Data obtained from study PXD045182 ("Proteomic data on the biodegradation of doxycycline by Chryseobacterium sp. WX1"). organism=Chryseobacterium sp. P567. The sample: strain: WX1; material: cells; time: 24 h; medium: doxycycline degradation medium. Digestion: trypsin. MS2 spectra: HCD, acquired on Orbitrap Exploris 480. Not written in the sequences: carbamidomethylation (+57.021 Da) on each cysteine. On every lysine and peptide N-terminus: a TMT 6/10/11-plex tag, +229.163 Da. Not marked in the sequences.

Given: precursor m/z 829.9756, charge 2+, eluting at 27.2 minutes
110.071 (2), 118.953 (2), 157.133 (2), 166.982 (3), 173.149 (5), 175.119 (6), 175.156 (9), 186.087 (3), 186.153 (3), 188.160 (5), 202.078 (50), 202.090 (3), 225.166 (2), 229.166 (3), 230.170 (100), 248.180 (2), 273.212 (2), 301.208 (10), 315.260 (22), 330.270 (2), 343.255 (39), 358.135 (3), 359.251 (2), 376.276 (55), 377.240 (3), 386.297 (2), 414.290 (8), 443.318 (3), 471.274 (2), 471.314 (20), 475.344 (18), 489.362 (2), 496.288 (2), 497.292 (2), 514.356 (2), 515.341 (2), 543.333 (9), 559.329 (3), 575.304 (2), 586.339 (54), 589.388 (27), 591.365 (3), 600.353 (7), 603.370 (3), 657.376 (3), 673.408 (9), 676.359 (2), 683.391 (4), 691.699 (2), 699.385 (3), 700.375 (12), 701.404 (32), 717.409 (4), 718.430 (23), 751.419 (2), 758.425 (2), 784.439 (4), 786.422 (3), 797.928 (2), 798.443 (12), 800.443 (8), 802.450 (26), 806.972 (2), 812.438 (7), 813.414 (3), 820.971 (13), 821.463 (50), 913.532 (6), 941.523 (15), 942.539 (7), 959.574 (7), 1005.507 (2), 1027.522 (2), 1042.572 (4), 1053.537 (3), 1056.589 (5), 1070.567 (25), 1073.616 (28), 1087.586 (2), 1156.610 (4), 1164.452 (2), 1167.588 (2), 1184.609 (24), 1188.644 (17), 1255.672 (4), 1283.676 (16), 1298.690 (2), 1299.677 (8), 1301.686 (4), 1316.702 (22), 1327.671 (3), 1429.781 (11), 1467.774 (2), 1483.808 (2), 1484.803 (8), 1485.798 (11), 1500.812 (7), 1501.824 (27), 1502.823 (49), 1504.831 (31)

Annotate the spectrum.
tag ion at 230.170; a1 at 315.260; b1 at 343.255; QDN internal at 358.135; y1-NH3 at 359.251; y1 at 376.276; a2 at 443.318; b2 at 471.314; y2 at 475.344; b3 at 586.339; y3 at 589.388; y4-NH3 at 701.404; y4 at 718.430; p-H2O++ at 820.971; p-NH3++ at 821.463; a6 at 913.532; b6 at 941.523; y6-NH3 at 942.539; y6 at 959.574; a7 at 1042.572; b7-NH3 at 1053.537; y7-NH3 at 1056.589; b7 at 1070.567; y7 at 1073.616; a8 at 1156.610; b8-NH3 at 1167.588; b8 at 1184.609; y8 at 1188.644; b9 at 1283.676; y9-H2O at 1298.690; y9-NH3 at 1299.677; y9 at 1316.702

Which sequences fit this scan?
IQDNQLENVK, probability 99%

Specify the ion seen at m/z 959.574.
The ion y6 accounts for m/z 959.574: the last 6 residues (QLENVK), charge 1+.